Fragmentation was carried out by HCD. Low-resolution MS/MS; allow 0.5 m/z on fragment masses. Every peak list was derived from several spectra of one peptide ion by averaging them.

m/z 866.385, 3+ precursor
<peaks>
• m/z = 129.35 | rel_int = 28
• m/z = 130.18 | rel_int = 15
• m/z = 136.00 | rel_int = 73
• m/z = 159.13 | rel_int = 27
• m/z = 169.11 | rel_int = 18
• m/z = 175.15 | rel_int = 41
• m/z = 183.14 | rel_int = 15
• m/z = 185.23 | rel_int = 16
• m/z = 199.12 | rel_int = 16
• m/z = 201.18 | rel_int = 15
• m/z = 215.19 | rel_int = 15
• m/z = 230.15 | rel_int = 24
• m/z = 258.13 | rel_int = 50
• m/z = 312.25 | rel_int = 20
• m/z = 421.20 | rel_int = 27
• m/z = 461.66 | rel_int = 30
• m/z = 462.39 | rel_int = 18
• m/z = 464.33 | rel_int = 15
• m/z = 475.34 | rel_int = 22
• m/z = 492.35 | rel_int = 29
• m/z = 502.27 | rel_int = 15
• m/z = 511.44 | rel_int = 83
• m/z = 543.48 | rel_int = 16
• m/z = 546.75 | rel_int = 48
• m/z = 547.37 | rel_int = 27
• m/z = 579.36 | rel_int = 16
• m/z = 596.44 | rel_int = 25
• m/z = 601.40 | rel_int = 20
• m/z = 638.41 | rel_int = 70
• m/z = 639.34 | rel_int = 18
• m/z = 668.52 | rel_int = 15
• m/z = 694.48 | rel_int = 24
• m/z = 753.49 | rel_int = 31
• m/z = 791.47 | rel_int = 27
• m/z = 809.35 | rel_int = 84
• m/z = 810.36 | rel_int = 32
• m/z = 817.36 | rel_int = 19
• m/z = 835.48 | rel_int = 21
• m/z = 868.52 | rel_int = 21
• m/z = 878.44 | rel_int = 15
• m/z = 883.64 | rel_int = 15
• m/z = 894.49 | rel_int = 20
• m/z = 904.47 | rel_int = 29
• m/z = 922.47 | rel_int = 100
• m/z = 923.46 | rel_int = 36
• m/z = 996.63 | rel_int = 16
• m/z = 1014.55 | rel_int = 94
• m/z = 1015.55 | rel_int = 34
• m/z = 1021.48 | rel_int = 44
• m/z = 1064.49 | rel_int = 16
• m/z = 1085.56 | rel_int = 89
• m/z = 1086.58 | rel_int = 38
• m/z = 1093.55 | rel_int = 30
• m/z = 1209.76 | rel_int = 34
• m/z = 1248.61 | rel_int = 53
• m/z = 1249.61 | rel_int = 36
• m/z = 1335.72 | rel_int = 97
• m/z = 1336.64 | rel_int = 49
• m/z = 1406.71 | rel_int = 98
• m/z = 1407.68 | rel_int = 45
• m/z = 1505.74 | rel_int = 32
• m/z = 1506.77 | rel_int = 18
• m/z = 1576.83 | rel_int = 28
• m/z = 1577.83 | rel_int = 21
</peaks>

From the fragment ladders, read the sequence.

The precursor appears at m/z 866.385 with charge 3+; its neutral mass is 2596.133 Da.

y ladder, read from the C-terminal end, beginning with water plus a proton (19.018):
y1 175.15: +156.13 = R
y2 312.25: +137.10 = H
y3 475.34: +163.09 = Y
y4 638.41: +163.07 = Y
y(n) 1014.55: +376.14 = an unassigned stretch
y(n) 1085.56: +71.01 = A
y(n) 1248.61: +163.05 = Y
y(n) 1335.72: +87.11 = S
y(n) 1406.71: +70.99 = A
y(n) 1505.74: +99.03 = V
y(n) 1576.83: +71.09 = A
Delta mass, final y ion to intact peptide (MH+): 1020.31 = an unassigned stretch

b series, read from the N-terminus, beginning at a proton (1.007):
b2 258.13: +257.12 = a gap consistent with A + W, or E + K/Q, or R + T
b3 421.20: +163.07 = Y
b4 492.35: +71.15 = A
b5 579.36: +87.01 = S
b7 809.35: +229.99 = a gap consistent with D + D, or E + T, or M + V
b8 922.47: +113.12 = L/I
b9 1021.48: +99.01 = V

So far the sequence reads <257.12>YAS<229.99>LVAVASYA<376.14>YYHR, with masses in place of the unread parts. Mass does not tell L from I, so L stands for either.

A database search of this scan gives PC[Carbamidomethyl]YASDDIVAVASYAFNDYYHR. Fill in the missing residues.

- PC[Carbamidomethyl]: calculated 257.083, observed 257.12
- DD: calculated 230.054, observed 229.99
- FND: calculated 376.138, observed 376.14
Whole peptide: calculated 2596.133 Da, measured 2596.133.

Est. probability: 0.99
Fragment assignments: Imm-Y (136.00), y1 (175.15), a2 (230.15), b2 (258.13), y2 (312.25), b3 (421.20), y3 (475.34), b4 (492.35), b9++ (511.44), y8++ (543.48), b5 (579.36), b11++ (596.44), y4 (638.41), y4 isotope (639.34), y10++ (668.52), y5 or y12++ (753.49), b7 (809.35), b7 isotope (810.36), b8-H2O (904.47), b8 (922.47), b8 isotope (923.46), y7 (1014.55), y7 isotope (1015.55), b9 (1021.48), y8 (1085.56), y8 isotope (1086.58), y9 (1248.61), y9 isotope (1249.61), y10 (1335.72), y10 isotope (1336.64), y11 (1406.71), y11 isotope (1407.68), y12 (1505.74), y12 isotope (1506.77), y13 (1576.83), y13 isotope (1577.83)